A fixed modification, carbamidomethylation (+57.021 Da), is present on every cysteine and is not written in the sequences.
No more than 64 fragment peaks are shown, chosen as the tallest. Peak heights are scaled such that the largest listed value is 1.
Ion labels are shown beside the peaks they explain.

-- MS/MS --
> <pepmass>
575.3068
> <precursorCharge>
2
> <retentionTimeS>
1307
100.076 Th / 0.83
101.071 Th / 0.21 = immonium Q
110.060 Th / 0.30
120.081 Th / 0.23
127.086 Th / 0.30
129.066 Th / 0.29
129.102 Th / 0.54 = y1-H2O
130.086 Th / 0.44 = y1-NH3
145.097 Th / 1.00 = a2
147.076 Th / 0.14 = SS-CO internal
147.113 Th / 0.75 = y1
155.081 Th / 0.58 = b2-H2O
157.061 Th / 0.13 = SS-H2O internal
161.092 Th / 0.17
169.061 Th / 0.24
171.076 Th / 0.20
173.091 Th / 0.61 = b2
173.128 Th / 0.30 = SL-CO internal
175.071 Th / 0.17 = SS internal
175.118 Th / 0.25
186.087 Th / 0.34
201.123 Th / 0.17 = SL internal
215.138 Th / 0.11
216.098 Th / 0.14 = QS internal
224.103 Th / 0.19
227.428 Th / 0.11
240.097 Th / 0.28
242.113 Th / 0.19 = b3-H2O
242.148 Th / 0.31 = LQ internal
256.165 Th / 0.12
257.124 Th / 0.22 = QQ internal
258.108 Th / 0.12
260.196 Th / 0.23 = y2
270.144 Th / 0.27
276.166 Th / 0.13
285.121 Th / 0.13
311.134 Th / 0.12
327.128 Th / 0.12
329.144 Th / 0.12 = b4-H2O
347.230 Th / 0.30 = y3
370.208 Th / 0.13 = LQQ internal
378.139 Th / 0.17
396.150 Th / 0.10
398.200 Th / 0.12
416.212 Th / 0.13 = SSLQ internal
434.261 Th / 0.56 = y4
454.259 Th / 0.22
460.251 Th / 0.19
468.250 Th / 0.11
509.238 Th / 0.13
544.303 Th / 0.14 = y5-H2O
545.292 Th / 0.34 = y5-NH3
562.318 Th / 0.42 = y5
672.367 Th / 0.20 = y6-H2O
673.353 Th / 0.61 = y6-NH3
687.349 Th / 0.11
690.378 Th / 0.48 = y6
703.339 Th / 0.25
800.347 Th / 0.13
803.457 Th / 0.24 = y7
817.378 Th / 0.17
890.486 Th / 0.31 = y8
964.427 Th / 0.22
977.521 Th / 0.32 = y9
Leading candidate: ATSSLQQSSLK, probability 0.99
Monoisotopic mass: 1148.6037 Da
Precursor mass error: -4.1 ppm
Protein: Heat shock 70 kDa protein cognate 5 (Hsc70-5, P29845)
Organism: Drosophila melanogaster
Measured neutral mass: 1148.599 Da

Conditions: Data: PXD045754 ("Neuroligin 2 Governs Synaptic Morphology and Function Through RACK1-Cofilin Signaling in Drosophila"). Sample origin: Drosophila melanogaster. Sample details: extract: affinity pull-down. The digesting enzyme was trypsin. Acquired on Q Exactive with HCD.